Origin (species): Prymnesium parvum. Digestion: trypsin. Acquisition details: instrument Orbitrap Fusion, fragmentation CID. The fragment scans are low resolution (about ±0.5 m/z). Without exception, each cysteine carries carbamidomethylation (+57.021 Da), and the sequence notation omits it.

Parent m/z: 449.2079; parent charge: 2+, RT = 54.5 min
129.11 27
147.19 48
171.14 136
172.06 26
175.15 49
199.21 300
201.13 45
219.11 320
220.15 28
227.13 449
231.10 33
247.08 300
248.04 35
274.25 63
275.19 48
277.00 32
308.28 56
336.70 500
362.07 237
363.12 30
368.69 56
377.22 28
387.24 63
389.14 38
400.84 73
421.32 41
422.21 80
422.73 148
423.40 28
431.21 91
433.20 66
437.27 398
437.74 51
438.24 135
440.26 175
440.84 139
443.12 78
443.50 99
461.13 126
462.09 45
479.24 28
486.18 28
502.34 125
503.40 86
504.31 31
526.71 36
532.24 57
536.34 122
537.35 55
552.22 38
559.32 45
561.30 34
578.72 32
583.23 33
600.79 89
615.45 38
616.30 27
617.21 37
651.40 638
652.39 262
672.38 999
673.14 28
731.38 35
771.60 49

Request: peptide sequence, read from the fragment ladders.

The precursor m/z of 449.2079 at charge 2+ translates to a neutral mass of 896.401 Da.

y series, read from the C-terminus, beginning at water plus a proton (19.018):
y1 175.15: +156.13 = R
y2 274.25: +99.10 = V
y3 437.27: +163.02 = Y
y4 536.34: +99.07 = V
y5 651.40: +115.06 = D
Interval from the last y ion to the full peptide (MH+): 246.01 = possibly D + M, or F + V, or M(+15.99) + V (order not shown)

The b series goes from the N-terminus, and its starting value is a proton (1.007):
b2 247.08: +246.07 = possibly D + M, or F + V, or M(+15.99) + V (order not shown)
b3 362.07: +114.99 = D
b4 461.13: +99.06 = V
MH+ less water exceeds the last b ion by 418.27, corresponding to an unassigned stretch

The steps fix {246.07}DVYVR, where a mass stands for residues that they leave open.

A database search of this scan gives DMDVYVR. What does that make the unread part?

246.07 Da is DM, whose residues add up to 246.067.
The peptide's calculated mass is 896.406 Da.

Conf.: very high, 99%
Labelled peaks: 175.15 [y1], 219.11 [a2], 247.08 [b2], 274.25 [y2], 362.07 [b3], 363.12 [b3+i], 433.20 [a4], 437.27 [y3], 440.26 [parent-H2O(2+)], 443.12 [b4-H2O], 461.13 [b4], 462.09 [b4+i], 536.34 [y4], 537.35 [y4+i], 651.40 [y5], 652.39 [y5+i]